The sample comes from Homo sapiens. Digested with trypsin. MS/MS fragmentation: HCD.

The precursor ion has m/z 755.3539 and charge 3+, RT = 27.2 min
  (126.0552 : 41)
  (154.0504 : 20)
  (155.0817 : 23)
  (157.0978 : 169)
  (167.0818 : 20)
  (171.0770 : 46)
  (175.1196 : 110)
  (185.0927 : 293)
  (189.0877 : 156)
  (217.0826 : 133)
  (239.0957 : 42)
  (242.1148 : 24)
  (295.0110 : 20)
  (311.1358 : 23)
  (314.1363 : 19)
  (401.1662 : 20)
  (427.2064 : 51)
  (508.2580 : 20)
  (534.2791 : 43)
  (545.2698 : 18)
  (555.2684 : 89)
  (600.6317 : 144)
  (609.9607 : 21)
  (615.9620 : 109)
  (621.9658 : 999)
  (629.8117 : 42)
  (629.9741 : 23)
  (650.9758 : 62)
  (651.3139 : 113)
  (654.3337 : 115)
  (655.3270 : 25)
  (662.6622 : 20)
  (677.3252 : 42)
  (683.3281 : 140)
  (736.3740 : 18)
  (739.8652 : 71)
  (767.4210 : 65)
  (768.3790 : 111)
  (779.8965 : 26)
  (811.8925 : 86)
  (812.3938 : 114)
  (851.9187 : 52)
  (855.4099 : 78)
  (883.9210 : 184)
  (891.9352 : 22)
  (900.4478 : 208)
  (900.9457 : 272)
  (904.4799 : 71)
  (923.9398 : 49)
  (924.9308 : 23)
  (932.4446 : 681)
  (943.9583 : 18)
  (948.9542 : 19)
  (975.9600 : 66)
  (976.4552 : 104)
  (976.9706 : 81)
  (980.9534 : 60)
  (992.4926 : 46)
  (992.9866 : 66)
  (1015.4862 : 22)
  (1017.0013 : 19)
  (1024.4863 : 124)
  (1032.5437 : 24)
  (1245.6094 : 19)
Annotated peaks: y1 at 175.1196, a2 at 189.0877, b2 at 217.0826, SPG internal at 242.1148, b3 at 314.1363, b4 at 401.1662, y3 at 427.2064, y8-NH3++ at 508.2580, y4 at 555.2684, y18+++ at 650.9758, y18+++ isotope at 651.3139, y5 at 654.3337, y19+++ at 683.3281, y13-CH4SO++ at 736.3740, y12++ at 739.8652, y6 at 767.4210, y13++ at 768.3790, y14-CH4SO++ at 779.8965, y14++ at 811.8925, y14++ isotope at 812.3938, y16-CH4SO++ at 851.9187, y16++ at 883.9210, y17-CH4SO++ at 900.4478, y17-CH4SO++ isotope at 900.9457, y7 at 904.4799, y17-NH3++ at 923.9398, y17++ at 932.4446, y18-CH4SO++ at 943.9583, y18++ at 975.9600, y18++ isotope at 976.4552, y19-CH4SO++ at 992.4926, y19-CH4SO++ isotope at 992.9866, y19-H2O++ at 1015.4862, y19++ at 1024.4863, y8 at 1032.5437
Possible sequences:
1. SEPSPGSSGGIM[Oxidation]EQHLVQHDR [99%]
Chemical formula: C92H146N30O35S
Backbone bonds with an ion: 14 of 20
Protein match: Potassium/sodium hyperpolarization-activated cyclic nucleotide-gated channel 3 (HCN3, Q9P1Z3)
Precursor neutral mass: 2263.040 Da
Residues the ladder does not order: S1-E2, G6-S7, G10-E13, H19-D20